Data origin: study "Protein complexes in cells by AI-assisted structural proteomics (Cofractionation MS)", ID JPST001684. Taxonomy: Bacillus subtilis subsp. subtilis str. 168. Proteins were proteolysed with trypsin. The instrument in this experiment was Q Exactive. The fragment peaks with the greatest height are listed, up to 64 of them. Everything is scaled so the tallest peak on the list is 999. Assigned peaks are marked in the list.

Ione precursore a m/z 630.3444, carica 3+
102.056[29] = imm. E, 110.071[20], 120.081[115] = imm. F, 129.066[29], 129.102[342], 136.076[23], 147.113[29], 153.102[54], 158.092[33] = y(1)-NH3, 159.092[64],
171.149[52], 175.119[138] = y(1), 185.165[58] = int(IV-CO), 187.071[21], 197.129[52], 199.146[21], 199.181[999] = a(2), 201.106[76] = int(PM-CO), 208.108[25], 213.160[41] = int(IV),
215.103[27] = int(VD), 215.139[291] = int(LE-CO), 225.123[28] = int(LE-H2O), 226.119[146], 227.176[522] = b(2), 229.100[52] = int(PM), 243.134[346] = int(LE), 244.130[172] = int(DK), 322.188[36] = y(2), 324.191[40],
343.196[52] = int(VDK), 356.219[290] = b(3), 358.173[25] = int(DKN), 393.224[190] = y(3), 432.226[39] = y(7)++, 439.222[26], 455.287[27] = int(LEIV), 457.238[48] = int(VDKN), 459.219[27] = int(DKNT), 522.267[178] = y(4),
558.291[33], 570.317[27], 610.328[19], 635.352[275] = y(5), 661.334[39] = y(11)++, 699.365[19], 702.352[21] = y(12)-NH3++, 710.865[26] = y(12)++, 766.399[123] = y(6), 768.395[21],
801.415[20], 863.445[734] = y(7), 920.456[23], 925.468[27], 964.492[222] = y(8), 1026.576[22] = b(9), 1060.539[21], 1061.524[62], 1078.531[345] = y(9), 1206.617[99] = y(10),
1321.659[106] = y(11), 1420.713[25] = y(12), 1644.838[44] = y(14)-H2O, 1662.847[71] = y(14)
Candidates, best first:
#1 ILEIVDKNTPMLEAFR | near certain
Monoisotopic mass: 1888.0128 Da; Precursor error: -0.8 ppm; Explained intensity: 83%; Bonds covered: 14 of 15; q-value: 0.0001; Source protein: Cell division protein FtsZ (ftsZ, P17865); Residues: 169-184; Stretches of unproven order: none